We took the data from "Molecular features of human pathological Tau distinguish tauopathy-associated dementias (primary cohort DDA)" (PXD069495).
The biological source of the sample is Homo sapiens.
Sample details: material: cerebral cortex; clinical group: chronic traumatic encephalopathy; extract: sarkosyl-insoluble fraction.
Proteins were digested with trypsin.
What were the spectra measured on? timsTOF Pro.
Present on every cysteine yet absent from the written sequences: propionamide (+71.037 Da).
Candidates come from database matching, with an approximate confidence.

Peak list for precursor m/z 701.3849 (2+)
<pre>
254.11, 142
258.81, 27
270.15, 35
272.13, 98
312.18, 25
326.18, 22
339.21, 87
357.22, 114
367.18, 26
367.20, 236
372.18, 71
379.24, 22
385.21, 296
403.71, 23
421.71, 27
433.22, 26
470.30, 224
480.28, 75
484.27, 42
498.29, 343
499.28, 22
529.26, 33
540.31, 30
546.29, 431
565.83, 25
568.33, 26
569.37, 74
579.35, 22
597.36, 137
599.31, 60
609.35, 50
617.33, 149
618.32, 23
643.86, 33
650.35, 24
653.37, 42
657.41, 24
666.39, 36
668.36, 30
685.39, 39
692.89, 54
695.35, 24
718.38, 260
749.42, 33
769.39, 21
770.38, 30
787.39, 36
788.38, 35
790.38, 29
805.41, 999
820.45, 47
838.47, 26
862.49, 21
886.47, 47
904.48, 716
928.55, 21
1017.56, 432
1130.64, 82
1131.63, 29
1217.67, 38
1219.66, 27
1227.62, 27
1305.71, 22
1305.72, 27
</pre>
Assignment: PSSLLVSTAPHHR
Probability correct: 99%
Modifications: none; Calculated mass: 1400.7524 Da; Precursor error: +2.0 ppm; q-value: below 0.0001; Protein match: Myotubularin-related protein 5 (SBF1, O95248); Species: Homo sapiens; Precursor neutral mass: 1400.755 Da; Residues whose order the peaks leave open: P1-S2, P10-H11, H12-R13
Peak labels: 805.41 [y7] | 904.48 [y8] | 1017.56 [y9] | 546.29 [y4] | 498.29 [b5] | 385.21 [b4] | 718.38 [y6] | 367.20 [b4-H2O] | 470.30 [a5] | 617.33 [y5] | 254.11 [b3-H2O] | 597.36 [b6] | 357.22 [a4] | 272.13 [b3] | 1130.64 [y10] | 480.28 [b5-H2O] | 569.37 [a6] | 372.18 [int PHH] | 609.35 [y11^2+] | 886.47 [y8-H2O] | 1217.67 [y11] | 666.39 [b7-H2O] | 787.39 [y7-H2O] | 270.15 [int TAP] | 788.38 [y7-NH3] | 643.86 [y12-H2O^2+] | 529.26 [y4-NH3] | 838.47 [b9-H2O] | 312.18 [y2] | 565.83 [y10^2+] | 579.35 [b6-H2O]